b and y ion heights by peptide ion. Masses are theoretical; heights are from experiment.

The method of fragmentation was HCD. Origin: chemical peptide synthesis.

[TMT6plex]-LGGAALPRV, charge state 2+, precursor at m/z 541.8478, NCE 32
118.09, 1 (y1); 274.19, 3 (y2); 343.25, 70 (b1); 371.24, 20 (y3); 400.28, 14 (b2)
457.30, 8 (b3); 483.31, 100 (b8^2); 484.32, 5 (y4); 528.33, 23 (b4); 555.36, 8 (y5)
599.37, 85 (b5); 683.42, 9 (y7); 712.46, 100 (b6); 740.44, 65 (y8)

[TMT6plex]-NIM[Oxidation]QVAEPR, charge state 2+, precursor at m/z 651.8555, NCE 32
175.12, 7 (y1); 272.17, 100 (y2); 344.21, 10 (b1); 401.21, 1 (y3); 457.30, 9 (b2)
472.25, 3 (y4); 571.32, 2 (y5); 604.33, 3 (b3); 699.38, 3 (y6); 732.39, 5 (b4)
831.46, 5 (b5); 846.41, 2 (y7); 902.50, 5 (b6); 959.50, 2 (y8); 1031.54, 28 (b7)

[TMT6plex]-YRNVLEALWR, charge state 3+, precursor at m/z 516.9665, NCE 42
175.12, 95 (y1); 275.17, 35 (b2^2); 332.19, 28 (b3^2); 361.20, 21 (y2); 381.73, 12 (b4^2)
393.23, 13 (b1); 394.23, 3 (y6^2); 438.27, 15 (b5^2); 474.28, 17 (y3); 502.79, 100 (b6^2)
538.31, 71 (b7^2); 545.32, 55 (y4); 549.33, 3 (b2); 578.83, 3 (y9^2); 594.85, 18 (b8^2)
663.38, 3 (b3); 674.36, 54 (y5); 687.89, 5 (b9^2); 762.45, 3 (b4); 787.45, 29 (y6)
875.53, 2 (b5); 886.51, 8 (y7); 1000.56, 6 (y8); 1004.57, 12 (b6); 1075.61, 9 (b7)
1188.69, 2 (b8)

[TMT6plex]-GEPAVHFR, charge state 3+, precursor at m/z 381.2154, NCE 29
175.12, 18 (y1); 230.13, 43 (y3^2); 279.66, 8 (y4^2); 287.19, 6 (b1); 322.19, 32 (y2)
363.71, 8 (y6^2); 416.23, 100 (b2); 459.25, 73 (y3); 513.29, 11 (b3); 558.31, 35 (y4)
584.32, 70 (b4); 629.35, 13 (y5); 683.39, 10 (b5); 726.40, 4 (y6)

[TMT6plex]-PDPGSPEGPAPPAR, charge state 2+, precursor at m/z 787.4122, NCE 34
175.12, 6 (y1); 440.26, 8 (y4); 442.25, 100 (b2); 596.32, 2 (b4); 608.35, 1 (y6)
665.37, 20 (y7); 683.36, 6 (b5); 891.47, 5 (y9); 909.45, 8 (b7); 966.47, 3 (b8)
978.50, 1 (y10); 1132.57, 52 (y12); 1134.56, 7 (b10); 1399.71, 1 (b13)

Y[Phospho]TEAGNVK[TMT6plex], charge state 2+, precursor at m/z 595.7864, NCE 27
345.08, 54 (b2); 376.28, 85 (y1); 423.75, 15 (y6^2); 474.13, 26 (b3); 475.34, 39 (y2)
545.16, 17 (b4); 589.39, 19 (y3); 602.19, 6 (b5); 646.41, 100 (y4); 716.23, 6 (b6)
717.45, 53 (y5); 815.30, 8 (b7); 846.49, 11 (y6)